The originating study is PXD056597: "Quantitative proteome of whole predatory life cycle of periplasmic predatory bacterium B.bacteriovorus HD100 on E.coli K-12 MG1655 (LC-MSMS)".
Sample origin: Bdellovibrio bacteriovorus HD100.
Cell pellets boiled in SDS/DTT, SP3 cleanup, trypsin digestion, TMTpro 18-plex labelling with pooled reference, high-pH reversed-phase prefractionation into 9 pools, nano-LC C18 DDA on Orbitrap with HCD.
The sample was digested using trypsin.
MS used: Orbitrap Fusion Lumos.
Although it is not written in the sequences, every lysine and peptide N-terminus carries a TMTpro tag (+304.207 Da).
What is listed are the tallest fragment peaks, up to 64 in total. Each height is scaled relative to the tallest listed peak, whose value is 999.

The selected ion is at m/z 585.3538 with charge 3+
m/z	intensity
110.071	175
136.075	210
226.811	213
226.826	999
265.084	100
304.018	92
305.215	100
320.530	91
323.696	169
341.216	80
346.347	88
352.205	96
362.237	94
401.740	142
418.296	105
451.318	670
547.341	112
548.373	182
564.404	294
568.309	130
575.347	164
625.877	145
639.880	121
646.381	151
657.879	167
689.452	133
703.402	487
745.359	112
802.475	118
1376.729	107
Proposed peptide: GNVAGVAM[+15.9949]GLIK
Confidence in the match: 0.99
Modified residues: oxidation on M8 | Calculated mass: 1753.0417 Da | Intensity explained: 38% | Species: Bdellovibrio bacteriovorus | Measured neutral mass: 1753.040 Da
Assigned peaks:
110.071	175	n/a
136.075	210	n/a
226.811	213	n/a
226.826	999	n/a
265.084	100	n/a
304.018	92	n/a
305.215	100	intact tag
320.530	91	n/a
323.696	169	n/a
341.216	80	n/a
346.347	88	n/a
352.205	96	n/a
362.237	94	b1
401.740	142	n/a
418.296	105	n/a
451.318	670	y1
547.341	112	n/a
548.373	182	n/a
564.404	294	y2
568.309	130	n/a
575.347	164	b3
625.877	145	n/a
639.880	121	y10++
646.381	151	b4
657.879	167	n/a
689.452	133	n/a
703.402	487	b5
745.359	112	n/a
802.475	118	b6
1376.729	107	n/a